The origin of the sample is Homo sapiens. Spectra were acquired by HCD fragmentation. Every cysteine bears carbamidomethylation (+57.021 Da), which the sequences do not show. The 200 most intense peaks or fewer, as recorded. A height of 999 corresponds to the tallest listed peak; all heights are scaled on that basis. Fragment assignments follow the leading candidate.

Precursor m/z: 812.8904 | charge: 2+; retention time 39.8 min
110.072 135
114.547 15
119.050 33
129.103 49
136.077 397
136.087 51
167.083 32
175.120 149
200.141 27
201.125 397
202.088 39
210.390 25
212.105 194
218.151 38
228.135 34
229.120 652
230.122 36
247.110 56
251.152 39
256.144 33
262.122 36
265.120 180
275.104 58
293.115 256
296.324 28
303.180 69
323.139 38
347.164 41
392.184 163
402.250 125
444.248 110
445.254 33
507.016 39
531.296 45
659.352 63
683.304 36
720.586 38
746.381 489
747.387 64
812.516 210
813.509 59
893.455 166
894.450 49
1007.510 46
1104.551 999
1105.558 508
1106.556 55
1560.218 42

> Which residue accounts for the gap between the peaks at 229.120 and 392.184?
Subtraction gives 163.064, which matches the residue mass of tyrosine (Y) (163.063).

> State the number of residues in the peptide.
Number of residues: 13.

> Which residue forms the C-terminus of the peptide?
The residue is arginine (R).

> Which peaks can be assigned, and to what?
y1 +R	175.12
y2 +Q	303.18
y3 +V	402.25
y4 +E	531.30
y5 +Q	659.35
y6 +S	746.38
y7 +F	893.46
y9 +PN	1104.55
b2 +VE	229.12
b3 +Y	392.18
a2	201.13
int(VQ-CO)	200.14
int(PN)	212.11
int(VQ)	228.14
int(NF)	262.12
int(EY-CO)	265.12
int(EY-H2O)	275.10
int(EY)	293.12
Y immonium	136.08
b2 isotope	230.12
y6 isotope	747.39
y9 isotope	1105.56
y9 2nd isotope	1106.56

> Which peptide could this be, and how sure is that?
VEYEPNFSQEVQR
Probability correct: 99%